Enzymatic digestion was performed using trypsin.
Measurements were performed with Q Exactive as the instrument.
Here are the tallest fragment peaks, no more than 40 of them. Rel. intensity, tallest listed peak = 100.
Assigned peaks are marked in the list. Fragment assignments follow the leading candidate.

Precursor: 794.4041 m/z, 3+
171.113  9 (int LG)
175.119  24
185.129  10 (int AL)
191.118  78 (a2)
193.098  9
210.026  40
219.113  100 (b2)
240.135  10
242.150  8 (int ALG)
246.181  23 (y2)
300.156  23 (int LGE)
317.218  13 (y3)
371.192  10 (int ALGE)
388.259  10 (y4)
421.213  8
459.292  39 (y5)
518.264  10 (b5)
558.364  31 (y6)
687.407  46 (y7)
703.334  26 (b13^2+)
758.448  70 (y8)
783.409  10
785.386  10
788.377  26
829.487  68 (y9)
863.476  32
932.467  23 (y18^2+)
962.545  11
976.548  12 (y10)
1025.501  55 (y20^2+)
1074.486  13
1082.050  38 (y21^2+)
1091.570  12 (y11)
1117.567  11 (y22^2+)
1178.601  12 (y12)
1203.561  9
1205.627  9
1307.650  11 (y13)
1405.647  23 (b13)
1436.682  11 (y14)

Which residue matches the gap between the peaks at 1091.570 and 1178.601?
A difference of 87.031 is observed; it matches serine (S), residue mass 87.032.

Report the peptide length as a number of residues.
The peptide has 23 residues.

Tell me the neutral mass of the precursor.
The calculation (m/z − 1.00728) × 3 returns 2380.190 Da.

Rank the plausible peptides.
FALGEGIEKEESDFAAEVAAAVK (0.99)

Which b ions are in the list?
b2, b5 and b13.